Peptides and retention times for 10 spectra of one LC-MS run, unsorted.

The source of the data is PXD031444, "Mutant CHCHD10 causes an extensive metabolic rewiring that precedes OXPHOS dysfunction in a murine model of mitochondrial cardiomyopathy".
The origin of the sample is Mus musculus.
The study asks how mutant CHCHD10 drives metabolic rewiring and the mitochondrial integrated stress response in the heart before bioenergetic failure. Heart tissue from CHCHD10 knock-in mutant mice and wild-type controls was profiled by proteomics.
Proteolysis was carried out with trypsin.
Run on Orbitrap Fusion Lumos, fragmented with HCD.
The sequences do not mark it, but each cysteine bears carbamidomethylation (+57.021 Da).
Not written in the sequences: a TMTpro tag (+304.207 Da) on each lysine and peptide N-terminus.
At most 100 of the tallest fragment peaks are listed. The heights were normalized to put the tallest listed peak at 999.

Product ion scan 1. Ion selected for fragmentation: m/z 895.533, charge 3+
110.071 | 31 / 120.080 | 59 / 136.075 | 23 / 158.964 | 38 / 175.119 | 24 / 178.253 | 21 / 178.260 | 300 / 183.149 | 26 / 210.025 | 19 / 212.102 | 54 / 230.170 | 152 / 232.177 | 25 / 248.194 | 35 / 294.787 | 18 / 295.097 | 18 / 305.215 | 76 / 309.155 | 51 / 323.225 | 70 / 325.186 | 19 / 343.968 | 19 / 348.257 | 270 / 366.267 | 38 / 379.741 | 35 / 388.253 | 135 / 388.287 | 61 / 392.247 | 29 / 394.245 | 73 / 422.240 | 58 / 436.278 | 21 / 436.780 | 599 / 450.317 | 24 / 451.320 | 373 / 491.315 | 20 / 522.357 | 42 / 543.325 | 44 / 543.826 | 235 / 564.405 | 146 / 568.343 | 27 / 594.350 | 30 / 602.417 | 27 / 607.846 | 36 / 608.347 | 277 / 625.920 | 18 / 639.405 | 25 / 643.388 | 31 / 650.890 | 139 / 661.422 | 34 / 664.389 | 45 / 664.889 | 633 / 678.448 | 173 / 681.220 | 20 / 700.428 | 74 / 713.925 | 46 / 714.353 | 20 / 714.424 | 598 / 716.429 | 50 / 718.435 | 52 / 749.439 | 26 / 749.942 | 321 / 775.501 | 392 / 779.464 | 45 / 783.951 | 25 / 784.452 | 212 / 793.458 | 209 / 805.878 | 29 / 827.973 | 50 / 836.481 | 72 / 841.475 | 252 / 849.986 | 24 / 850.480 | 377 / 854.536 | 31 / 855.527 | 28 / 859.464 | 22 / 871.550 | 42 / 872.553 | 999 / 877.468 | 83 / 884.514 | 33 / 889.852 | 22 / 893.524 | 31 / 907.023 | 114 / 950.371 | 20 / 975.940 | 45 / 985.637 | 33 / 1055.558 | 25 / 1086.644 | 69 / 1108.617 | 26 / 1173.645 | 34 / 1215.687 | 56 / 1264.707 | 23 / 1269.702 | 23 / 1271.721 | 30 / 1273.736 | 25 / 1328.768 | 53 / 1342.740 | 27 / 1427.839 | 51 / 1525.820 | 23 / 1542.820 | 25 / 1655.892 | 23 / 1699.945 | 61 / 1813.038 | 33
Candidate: SKFDELVASNLPPNLK 99%
Interpreted peaks: F immonium (120.080) | int. PN (212.102) | cleaved tag (305.215) | int. PPN (309.155) | int. NLP (325.186) | y4-NH3++ (379.741) | y4++ (388.253) | b1+ (392.247) | int. NLPP (422.240) | y5++ (436.780) | y1+ (451.320) | b4++ (543.826) | y2+ (564.405) | b5++ (608.347) | y3-NH3+ (661.422) | b6++ (664.889) | y3+ (678.448) | b7++ (714.424) | b8++ (749.942) | y4+ (775.501) | b9-H2O++ (784.452) | b9++ (793.458) | b10-H2O++ (841.475) | b10++ (850.480) | y5-NH3+ (855.527) | y5+ (872.553) | prec-NH3+++ (889.852) | b11++ (907.023) | y6+ (985.637) | b4+ (1086.644) | b5+ (1215.687) | b6+ (1328.768) | b7+ (1427.839) | b10+ (1699.945) | b11+ (1813.038)
tR = 84.8 min

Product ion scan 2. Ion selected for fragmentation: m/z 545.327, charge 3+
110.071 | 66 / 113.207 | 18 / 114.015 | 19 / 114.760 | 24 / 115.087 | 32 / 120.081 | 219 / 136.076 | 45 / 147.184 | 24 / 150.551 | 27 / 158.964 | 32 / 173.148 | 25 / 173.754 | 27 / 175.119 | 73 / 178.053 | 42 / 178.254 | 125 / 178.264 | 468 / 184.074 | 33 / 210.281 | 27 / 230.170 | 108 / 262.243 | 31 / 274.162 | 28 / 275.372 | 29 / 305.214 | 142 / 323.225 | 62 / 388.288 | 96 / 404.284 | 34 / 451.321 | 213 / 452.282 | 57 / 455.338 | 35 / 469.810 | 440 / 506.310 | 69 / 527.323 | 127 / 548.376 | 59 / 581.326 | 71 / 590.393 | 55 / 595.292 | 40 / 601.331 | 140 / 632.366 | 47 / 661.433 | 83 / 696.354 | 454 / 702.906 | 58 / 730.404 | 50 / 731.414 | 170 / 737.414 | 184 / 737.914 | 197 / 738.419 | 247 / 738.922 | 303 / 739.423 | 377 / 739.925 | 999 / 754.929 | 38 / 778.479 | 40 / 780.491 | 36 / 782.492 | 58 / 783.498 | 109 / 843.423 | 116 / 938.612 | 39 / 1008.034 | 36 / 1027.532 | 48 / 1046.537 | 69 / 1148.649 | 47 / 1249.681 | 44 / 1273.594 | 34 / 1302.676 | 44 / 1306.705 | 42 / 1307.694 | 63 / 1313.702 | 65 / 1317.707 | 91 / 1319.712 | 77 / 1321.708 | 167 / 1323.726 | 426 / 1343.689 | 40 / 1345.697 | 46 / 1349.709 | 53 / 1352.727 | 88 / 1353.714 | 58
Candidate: FEDFLARK 99%
Interpreted peaks: F immonium (120.081) | cleaved tag (305.214) | y1+ (451.321) | b1+ (452.282) | y5++ (469.810) | y6++ (527.323) | b2+ (581.326) | y2-NH3+ (590.393) | y3-NH3+ (661.433) | b3+ (696.354) | b4+ (843.423) | y5+ (938.612)
tR = 67.7 min

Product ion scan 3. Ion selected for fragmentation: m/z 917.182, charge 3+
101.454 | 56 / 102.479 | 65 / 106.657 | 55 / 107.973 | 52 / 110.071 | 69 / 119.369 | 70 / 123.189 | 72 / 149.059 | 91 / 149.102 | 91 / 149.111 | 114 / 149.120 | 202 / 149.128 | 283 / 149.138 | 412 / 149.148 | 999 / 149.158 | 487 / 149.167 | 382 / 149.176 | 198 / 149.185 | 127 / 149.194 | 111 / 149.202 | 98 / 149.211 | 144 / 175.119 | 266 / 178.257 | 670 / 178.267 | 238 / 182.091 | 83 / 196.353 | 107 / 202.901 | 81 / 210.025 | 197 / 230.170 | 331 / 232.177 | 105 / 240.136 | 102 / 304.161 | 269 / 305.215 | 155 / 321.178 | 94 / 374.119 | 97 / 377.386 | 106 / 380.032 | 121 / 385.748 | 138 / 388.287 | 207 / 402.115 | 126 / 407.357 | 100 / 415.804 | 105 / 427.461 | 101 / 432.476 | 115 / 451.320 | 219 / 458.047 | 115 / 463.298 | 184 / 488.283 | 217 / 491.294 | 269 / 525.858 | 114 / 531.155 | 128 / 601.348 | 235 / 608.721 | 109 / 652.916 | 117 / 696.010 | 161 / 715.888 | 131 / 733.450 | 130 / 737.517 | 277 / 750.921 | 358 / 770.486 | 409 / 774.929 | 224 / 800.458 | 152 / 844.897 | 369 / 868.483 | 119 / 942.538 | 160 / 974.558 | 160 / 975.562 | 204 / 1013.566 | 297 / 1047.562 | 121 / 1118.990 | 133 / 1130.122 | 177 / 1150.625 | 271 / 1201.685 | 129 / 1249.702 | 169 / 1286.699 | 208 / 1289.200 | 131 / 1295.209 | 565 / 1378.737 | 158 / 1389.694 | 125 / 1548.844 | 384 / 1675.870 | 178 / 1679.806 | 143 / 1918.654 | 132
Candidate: WYKDGIEVHAGDKYR 99%
Interpreted peaks: H immonium (110.071) | y1+ (175.119) | cleaved tag (305.215) | y3++ (385.748) | a1+ (463.298) | b1+ (491.294) | b4++ (601.348) | b7++ (750.921) | y3+ (770.486) | y11++ (774.929) | b8++ (800.458) | y4-NH3+ (868.483) | y5+ (942.538) | y6+ (1013.566) | y14++ (1130.122) | y7+ (1150.625) | b4+ (1201.685) | y8+ (1249.702) | y9+ (1378.737) | y11+ (1548.844)
tR = 49.4 min

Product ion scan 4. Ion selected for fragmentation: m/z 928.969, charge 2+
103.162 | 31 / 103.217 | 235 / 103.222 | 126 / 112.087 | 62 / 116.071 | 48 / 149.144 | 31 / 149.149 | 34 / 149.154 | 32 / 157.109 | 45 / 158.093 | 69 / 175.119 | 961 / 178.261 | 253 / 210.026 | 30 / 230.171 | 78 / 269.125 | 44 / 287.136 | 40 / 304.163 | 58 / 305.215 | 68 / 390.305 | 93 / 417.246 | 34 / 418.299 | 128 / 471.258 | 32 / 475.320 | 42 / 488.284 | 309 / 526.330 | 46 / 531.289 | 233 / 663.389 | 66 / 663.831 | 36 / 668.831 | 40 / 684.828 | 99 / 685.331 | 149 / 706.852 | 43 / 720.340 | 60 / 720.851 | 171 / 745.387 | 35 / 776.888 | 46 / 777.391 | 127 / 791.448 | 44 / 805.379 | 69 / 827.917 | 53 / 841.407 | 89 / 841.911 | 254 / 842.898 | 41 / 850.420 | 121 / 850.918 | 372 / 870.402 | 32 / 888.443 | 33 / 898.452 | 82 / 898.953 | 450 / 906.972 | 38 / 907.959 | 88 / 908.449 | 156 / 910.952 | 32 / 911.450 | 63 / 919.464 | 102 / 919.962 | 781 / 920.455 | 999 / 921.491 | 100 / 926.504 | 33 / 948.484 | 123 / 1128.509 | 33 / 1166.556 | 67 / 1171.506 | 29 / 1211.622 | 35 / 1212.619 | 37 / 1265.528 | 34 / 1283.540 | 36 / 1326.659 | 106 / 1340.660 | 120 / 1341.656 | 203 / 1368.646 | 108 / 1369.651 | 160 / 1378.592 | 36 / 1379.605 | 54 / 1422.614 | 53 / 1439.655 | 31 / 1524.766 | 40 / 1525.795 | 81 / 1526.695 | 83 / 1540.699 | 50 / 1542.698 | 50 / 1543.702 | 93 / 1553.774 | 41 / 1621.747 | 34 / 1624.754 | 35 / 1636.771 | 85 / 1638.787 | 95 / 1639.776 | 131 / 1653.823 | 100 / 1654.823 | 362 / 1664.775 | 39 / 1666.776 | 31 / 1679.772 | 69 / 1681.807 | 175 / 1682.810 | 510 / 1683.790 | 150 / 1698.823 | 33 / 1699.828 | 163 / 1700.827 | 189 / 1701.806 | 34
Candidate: SEYRELEDGGLER 99%
Interpreted peaks: R-NH3 immonium (112.087) | y1-H2O+ (157.109) | y1-NH3+ (158.093) | y1+ (175.119) | y2-NH3+ (287.136) | y2+ (304.163) | cleaved tag (305.215) | y3+ (417.246) | y5+ (531.289) | b8++ (663.831) | y11++ (668.831) | b10++ (720.851) | b11++ (777.391) | b12++ (841.911) | y8+ (888.443) | prec-H2O++ (919.962) | prec-NH3++ (920.455) | b7+ (1211.622) | b7+ iso1 (1212.619) | b8+ (1326.659) | b11+ (1553.774) | a12+ (1654.823) | b12+ (1682.810)
tR = 36.6 min

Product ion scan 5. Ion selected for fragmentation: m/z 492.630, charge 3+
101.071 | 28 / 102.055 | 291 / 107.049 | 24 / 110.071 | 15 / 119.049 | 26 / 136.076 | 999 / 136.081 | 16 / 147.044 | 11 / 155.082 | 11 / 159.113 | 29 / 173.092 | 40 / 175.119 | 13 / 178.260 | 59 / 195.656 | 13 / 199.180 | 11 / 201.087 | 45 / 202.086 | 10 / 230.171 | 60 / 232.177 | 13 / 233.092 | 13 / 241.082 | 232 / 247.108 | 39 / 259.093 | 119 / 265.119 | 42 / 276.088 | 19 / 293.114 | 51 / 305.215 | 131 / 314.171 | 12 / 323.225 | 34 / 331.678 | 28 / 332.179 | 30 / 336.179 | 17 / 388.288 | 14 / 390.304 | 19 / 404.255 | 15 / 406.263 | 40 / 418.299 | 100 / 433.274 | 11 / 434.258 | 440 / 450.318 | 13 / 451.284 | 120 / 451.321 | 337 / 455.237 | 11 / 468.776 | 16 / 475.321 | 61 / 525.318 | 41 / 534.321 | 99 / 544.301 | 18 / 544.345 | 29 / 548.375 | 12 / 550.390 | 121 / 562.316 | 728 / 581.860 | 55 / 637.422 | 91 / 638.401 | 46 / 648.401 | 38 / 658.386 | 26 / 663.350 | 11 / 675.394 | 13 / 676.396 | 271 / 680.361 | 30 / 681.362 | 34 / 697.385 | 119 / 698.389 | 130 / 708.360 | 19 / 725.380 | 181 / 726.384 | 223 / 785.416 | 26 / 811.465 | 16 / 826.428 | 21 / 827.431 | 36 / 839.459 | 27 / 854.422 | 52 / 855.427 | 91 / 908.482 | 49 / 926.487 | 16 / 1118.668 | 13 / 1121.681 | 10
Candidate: IGSNYSVK 99%
Interpreted peaks: Y immonium (136.076) | cleaved tag (305.215) | a1+ (390.304) | b1+ (418.299) | y1+ (451.321) | b2+ (475.321) | b3-H2O+ (544.345) | y2+ (550.390) | y3+ (637.422) | a4+ (648.401) | b4-H2O+ (658.386) | b4+ (676.396) | a5+ (811.465) | b5+ (839.459) | b6-H2O+ (908.482) | b6+ (926.487)
tR = 42.9 min

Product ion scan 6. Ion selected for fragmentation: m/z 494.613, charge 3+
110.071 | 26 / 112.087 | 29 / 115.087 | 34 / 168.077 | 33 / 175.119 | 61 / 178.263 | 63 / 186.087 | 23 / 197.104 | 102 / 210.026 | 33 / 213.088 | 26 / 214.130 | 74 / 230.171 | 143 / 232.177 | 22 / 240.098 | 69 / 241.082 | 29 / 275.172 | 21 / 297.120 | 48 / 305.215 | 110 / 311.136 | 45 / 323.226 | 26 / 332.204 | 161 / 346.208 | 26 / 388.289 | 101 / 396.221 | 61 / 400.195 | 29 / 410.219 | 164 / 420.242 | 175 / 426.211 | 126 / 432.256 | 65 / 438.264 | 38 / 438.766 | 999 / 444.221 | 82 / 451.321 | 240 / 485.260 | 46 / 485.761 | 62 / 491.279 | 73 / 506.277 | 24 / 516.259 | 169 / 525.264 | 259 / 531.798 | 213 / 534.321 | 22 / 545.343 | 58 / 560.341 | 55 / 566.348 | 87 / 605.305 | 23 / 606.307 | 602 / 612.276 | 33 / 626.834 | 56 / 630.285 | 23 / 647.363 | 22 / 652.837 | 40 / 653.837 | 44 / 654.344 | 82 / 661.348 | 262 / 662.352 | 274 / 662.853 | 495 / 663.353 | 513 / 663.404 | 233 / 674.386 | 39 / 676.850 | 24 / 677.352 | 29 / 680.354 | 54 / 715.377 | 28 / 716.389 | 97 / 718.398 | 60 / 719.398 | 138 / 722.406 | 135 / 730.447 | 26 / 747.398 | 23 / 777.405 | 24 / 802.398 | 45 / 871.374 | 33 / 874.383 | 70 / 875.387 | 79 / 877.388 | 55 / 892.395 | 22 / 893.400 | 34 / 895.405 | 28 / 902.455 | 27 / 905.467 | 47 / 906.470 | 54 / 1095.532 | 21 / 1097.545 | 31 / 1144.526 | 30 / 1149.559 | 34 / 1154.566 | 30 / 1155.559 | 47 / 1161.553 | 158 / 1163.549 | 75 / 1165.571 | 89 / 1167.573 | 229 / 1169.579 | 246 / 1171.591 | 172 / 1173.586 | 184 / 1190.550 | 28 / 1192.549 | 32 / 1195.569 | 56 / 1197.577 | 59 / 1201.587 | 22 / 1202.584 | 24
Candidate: DADGRPDK 99%
Interpreted peaks: R-NH3 immonium (112.087) | cleaved tag (305.215) | y3++ (332.204) | int. ADGR (400.195) | b5++ (410.219) | b1+ (420.242) | int. DGRP (426.211) | y5++ (438.766) | y1+ (451.321) | b2+ (491.279) | b7++ (516.259) | y7++ (531.798) | y2+ (566.348) | b3+ (606.307) | y3+ (663.404) | b5-NH3+ (802.398)
tR = 13.0 min

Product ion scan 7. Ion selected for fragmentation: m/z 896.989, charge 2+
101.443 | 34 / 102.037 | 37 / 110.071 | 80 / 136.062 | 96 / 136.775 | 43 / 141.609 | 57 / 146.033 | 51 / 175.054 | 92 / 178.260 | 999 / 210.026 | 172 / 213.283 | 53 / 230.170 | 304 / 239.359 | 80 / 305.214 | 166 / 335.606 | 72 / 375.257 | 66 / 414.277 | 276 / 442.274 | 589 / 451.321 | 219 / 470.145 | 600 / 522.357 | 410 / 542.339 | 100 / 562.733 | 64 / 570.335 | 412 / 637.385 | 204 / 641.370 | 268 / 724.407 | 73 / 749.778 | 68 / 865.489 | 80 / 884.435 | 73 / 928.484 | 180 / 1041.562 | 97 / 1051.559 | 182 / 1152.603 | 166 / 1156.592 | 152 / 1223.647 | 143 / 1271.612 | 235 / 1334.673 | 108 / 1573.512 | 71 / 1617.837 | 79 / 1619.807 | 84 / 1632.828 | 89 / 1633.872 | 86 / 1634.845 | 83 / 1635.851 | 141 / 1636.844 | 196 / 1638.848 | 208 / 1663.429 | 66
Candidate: HQATGELDDAK 99%
Interpreted peaks: H immonium (110.071) | cleaved tag (305.214) | a1+ (414.277) | b1+ (442.274) | y1+ (451.321) | y2+ (522.357) | a2+ (542.339) | b2+ (570.335) | y3+ (637.385) | b3+ (641.370) | b4-H2O+ (724.407) | y5+ (865.489) | b6+ (928.484) | b7+ (1041.562) | y7+ (1051.559) | y8+ (1152.603) | b8+ (1156.592) | y9+ (1223.647) | b9+ (1271.612) | y10-NH3+ (1334.673)
tR = 21.3 min

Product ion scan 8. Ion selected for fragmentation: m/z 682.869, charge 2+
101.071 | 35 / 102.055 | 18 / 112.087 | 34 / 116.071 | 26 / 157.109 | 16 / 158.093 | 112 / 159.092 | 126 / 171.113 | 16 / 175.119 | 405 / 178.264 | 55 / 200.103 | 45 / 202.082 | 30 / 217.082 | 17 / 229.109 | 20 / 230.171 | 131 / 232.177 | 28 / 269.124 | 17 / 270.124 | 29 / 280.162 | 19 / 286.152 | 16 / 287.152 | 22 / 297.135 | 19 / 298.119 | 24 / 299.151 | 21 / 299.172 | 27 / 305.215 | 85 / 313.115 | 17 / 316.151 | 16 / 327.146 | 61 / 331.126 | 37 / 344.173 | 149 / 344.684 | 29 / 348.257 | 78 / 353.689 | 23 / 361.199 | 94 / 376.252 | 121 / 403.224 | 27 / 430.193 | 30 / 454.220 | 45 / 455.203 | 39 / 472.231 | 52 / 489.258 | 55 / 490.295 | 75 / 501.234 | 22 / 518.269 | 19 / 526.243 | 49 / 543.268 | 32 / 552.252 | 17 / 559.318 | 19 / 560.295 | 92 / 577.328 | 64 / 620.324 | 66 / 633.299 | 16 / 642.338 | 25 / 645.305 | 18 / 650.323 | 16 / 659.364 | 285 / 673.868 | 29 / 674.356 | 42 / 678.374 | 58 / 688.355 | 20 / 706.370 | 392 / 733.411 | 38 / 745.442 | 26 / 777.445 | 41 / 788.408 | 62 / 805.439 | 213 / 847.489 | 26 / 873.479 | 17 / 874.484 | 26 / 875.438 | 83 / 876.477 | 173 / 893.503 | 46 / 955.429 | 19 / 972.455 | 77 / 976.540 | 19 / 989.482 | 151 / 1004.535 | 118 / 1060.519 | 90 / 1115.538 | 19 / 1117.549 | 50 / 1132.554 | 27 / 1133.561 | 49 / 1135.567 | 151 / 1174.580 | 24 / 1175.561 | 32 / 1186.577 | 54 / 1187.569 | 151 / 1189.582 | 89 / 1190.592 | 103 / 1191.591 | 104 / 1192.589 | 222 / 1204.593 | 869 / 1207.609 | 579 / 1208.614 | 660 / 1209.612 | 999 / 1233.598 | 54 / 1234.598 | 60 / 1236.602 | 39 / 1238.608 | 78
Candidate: ANSEVAQWR 99%
Interpreted peaks: Q immonium (101.071) | E immonium (102.055) | R-NH3 immonium (112.087) | y1-H2O+ (157.109) | y1-NH3+ (158.093) | W immonium (159.092) | y1+ (175.119) | int. VAQ (299.172) | cleaved tag (305.215) | int. NSE-H2O (313.115) | int. SEV (316.151) | int. NSE (331.126) | y2-NH3+ (344.173) | a1+ (348.257) | y2+ (361.199) | b1+ (376.252) | int. NSEV (430.193) | y3-NH3+ (472.231) | y3+ (489.258) | b2+ (490.295) | y4-NH3+ (543.268) | b3-H2O+ (559.318) | y4+ (560.295) | b3+ (577.328) | y5-NH3+ (642.338) | y5+ (659.364) | prec-H2O++ (673.868) | prec-NH3++ (674.356) | a4+ (678.374) | b4-H2O+ (688.355) | b4+ (706.370) | a5+ (777.445) | y6+ (788.408) | b5+ (805.439) | y7+ (875.438) | b6+ (876.477) | y8-NH3+ (972.455) | a7+ (976.540) | y8+ (989.482) | b7+ (1004.535)
Likely co-fragmented peptide: GEEILSGAQR, charge 2, m/z 682.38; its peaks: y5+ (518.269) | b3+ (620.324) | b4+ (733.411) | y8+ (873.479)
tR = 31.9 min

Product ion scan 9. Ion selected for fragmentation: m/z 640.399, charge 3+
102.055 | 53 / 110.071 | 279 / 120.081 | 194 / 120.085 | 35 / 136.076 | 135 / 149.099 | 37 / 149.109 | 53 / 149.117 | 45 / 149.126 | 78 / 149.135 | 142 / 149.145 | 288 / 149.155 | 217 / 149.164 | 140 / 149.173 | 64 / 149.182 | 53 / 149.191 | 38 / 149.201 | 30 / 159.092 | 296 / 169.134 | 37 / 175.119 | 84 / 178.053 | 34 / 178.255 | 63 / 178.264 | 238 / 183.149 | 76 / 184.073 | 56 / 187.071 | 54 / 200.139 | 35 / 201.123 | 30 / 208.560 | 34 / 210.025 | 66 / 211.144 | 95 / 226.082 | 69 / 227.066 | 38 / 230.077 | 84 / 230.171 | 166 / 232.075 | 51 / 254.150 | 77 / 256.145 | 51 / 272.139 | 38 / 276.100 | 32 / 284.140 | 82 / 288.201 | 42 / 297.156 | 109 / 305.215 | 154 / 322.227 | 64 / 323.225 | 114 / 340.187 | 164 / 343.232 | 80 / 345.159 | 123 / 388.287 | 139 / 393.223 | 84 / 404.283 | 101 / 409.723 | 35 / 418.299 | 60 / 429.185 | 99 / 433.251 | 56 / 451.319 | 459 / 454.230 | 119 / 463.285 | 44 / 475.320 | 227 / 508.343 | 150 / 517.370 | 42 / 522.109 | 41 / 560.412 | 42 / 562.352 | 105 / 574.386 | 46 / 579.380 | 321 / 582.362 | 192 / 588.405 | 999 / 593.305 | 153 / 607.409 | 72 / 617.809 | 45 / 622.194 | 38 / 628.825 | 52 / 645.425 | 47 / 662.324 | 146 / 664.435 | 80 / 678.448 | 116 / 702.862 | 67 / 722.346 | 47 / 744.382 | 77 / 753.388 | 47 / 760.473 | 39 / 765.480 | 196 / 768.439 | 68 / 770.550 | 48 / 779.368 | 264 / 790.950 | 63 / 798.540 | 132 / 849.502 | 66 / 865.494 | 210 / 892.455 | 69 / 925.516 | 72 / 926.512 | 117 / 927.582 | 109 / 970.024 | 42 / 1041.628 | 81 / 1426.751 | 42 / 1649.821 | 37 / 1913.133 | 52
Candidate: GIIPLENLSVQK 98%
Interpreted peaks: E immonium (102.055) | cleaved tag (305.215) | int. PLE (340.187) | y1+ (451.319) | int. PLEN (454.230) | b2+ (475.320) | a3+ (560.412) | y2-NH3+ (562.352) | y2+ (579.380) | b3+ (588.405) | y3+ (678.448) | y4+ (765.480) | a5+ (770.550) | b5+ (798.540) | b6+ (927.582) | b7+ (1041.628)
tR = 83.1 min

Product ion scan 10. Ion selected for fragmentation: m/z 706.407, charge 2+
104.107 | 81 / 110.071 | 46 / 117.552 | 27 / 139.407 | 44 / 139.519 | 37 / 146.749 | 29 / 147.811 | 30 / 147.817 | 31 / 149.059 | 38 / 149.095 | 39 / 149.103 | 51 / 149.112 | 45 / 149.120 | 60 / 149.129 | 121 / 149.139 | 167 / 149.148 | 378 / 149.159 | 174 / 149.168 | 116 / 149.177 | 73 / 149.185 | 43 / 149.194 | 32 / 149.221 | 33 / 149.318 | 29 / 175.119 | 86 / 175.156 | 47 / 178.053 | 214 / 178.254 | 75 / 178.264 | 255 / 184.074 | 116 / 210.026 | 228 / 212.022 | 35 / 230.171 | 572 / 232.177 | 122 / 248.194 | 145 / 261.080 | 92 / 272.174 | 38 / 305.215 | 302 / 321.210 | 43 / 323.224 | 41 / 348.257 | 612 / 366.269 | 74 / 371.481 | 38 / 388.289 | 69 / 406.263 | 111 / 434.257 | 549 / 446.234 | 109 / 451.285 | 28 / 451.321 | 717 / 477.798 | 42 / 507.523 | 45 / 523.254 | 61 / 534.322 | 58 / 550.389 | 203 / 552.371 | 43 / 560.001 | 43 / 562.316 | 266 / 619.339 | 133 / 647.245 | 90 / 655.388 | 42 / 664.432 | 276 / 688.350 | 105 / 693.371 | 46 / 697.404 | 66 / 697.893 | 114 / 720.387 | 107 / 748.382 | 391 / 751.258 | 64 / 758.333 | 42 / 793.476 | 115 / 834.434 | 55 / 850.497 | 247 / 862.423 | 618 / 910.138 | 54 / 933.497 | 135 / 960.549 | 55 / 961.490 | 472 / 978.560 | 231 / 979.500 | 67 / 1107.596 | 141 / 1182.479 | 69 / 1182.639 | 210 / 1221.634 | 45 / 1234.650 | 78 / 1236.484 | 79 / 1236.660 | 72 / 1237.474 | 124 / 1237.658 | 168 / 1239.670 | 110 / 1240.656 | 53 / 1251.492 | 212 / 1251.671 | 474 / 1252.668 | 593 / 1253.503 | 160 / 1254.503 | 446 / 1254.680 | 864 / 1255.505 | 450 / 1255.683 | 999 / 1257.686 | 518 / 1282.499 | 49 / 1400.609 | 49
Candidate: EQGENVK 99%
Interpreted peaks: cleaved tag (305.215) | a1+ (406.263) | b1+ (434.257) | y1+ (451.321) | a2+ (534.322) | y2+ (550.389) | b2+ (562.316) | b3+ (619.339) | y3+ (664.432) | prec-H2O++ (697.404) | prec-NH3++ (697.893) | a4+ (720.387) | b4+ (748.382) | y4+ (793.476) | a5+ (834.434) | y5+ (850.497) | b5+ (862.423) | a6+ (933.497) | y6-H2O+ (960.549) | b6+ (961.490) | y6+ (978.560)
tR = 18.2 min